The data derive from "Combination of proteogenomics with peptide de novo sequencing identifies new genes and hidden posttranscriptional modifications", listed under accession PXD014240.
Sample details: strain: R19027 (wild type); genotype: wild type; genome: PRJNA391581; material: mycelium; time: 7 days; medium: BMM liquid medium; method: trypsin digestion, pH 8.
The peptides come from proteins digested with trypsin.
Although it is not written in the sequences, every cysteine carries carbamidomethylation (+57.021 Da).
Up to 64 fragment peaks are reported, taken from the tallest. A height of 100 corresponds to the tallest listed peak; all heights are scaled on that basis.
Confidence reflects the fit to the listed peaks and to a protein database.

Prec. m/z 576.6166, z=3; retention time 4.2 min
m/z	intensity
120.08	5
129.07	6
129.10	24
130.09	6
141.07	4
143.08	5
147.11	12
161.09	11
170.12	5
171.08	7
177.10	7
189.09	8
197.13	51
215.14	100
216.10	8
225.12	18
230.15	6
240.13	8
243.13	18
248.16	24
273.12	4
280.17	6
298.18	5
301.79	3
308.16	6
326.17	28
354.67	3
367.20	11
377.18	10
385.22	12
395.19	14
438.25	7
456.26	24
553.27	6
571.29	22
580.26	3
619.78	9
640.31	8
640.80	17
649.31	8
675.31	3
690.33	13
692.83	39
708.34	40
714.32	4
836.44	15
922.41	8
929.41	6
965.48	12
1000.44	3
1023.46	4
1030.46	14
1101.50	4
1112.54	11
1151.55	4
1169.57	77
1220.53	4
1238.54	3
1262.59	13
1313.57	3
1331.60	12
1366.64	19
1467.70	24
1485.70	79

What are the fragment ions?
120.08: immonium F, 129.10: y1-H2O+, 130.09: y1-NH3+, 147.11: y1+, 161.09: TS-CO internal, 171.08: TS-H2O internal, 189.09: TS internal, 215.14: a2+, 216.10: SQ internal, 225.12: b2-H2O+, 230.15: y2-H2O+, 243.13: b2+, 248.16: y2+, 273.12: SQG internal, 326.17: b3-H2O+, 354.67: y6++, 385.22: y3+, 438.25: y4-H2O+, 456.26: y4+, 553.27: y5-H2O+, 571.29: y5+, 640.31: y11-H2O++, 640.80: y11-NH3++, 649.31: y11++, 690.33: y6-H2O+, 692.83: y12++, 708.34: y6+, 836.44: y7+, 965.48: y8+, 1112.54: y9+, 1151.55: y10-H2O+, 1169.57: y10+, 1366.64: y12-H2O+, 1467.70: y13-H2O+, 1485.70: y13+

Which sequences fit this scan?
  ELTSQGFEKHDAHTK - 99%

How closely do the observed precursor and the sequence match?
Against the calculated m/z of 576.6164, the error is +0.3 ppm.